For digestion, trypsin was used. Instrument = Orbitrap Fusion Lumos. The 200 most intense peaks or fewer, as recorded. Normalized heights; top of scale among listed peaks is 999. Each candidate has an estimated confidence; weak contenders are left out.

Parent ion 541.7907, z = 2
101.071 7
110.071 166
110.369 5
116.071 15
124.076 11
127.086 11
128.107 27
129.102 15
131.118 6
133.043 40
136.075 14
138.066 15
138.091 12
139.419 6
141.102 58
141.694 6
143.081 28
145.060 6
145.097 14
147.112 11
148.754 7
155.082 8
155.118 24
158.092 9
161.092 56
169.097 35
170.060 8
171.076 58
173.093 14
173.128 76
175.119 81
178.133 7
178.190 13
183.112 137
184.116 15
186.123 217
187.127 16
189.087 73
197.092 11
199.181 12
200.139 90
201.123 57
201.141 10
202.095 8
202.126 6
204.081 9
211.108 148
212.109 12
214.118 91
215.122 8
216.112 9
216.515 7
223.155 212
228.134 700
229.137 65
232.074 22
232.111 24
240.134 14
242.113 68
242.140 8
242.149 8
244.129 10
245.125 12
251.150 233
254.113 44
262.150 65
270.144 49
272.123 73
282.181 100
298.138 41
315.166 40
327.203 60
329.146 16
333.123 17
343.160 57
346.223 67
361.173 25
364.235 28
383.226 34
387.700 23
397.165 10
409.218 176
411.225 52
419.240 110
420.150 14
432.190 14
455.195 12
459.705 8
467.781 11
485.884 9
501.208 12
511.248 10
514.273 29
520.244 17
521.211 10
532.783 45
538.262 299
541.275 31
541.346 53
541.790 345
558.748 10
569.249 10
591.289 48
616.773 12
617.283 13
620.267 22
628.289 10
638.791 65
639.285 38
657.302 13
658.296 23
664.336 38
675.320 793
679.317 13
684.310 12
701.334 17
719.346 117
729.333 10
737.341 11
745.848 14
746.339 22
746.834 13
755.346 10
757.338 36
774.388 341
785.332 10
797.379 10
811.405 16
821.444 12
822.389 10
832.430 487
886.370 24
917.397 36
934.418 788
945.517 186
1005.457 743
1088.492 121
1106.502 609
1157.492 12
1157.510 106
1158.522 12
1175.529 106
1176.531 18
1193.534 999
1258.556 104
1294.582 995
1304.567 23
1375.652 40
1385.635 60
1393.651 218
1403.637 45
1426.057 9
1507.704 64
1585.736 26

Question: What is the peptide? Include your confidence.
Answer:
- HLLQGDFPR (99%)

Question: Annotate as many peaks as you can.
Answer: 175.119: y1, 419.240: y3, 591.289: y5, 719.346: y6, 832.430: y7, 945.517: y8, 251.150: b2, 364.235: b3, 664.336: b6, 811.405: b7, 158.092: y1-NH3, 701.334: y6-H2O, 346.223: b3-H2O, 223.155: a2, 532.783: parent-H2O++, 541.790: parent++, 101.071: imm(Q), 110.071: imm(H)

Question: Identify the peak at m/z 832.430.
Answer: You are looking at y7 at m/z 832.430, which corresponds to the last 7 residues (LQGDFPR), charge 1+.

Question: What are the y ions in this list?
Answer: y1, y3, y5, y6, y7 and y8.

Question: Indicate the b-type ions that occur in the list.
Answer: b2, b3, b6 and b7.